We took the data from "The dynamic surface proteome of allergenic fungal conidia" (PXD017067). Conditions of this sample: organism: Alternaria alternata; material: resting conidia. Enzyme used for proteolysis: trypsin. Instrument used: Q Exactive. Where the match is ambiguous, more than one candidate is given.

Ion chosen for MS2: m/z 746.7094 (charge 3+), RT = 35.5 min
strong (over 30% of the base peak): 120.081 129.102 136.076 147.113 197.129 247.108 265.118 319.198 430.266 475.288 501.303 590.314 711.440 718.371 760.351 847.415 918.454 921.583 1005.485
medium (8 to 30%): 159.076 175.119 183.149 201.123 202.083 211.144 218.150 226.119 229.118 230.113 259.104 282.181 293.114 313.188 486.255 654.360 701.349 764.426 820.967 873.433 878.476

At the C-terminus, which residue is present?
Residue: lysine (K).

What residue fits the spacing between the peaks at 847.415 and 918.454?
Measured gap 71.039 versus residue mass 71.037: a match to alanine (A).

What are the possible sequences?
EYLDKELTQISAEQDGVTAK (confidence 99%)

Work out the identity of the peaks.
y(1)-H2O at 129.102, a(2) at 265.118, y(3) at 319.198, y(10) at 1005.485, y(5) at 475.288, Y immonium at 136.076, y(8) at 847.415, y(6) at 590.314, y(9) at 918.454, b(6)-H2O at 760.351, y(7) at 718.371, y(1) at 147.113, b(2) at 293.114, y(7)-NH3 at 701.349, y(2) at 218.150, y(2)-NH3 at 201.123, int TQ at 230.113, b(7)-H2O at 873.433, int LD at 229.118, int LDKE at 486.255, int SA at 159.076

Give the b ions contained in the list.
b2.

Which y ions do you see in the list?
y1, y2, y3, y5, y6, y7, y8, y9 and y10.

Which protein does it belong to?
Aha1domain family protein (CC77DRAFT_1061354, A0A177DLG9, Alternaria alternata), residues 22 to 41; number of other genes with the same peptide: 1.

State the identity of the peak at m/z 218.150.
m/z 218.150 is assigned as y(2), that is, the last 2 residues (AK), charge 1+.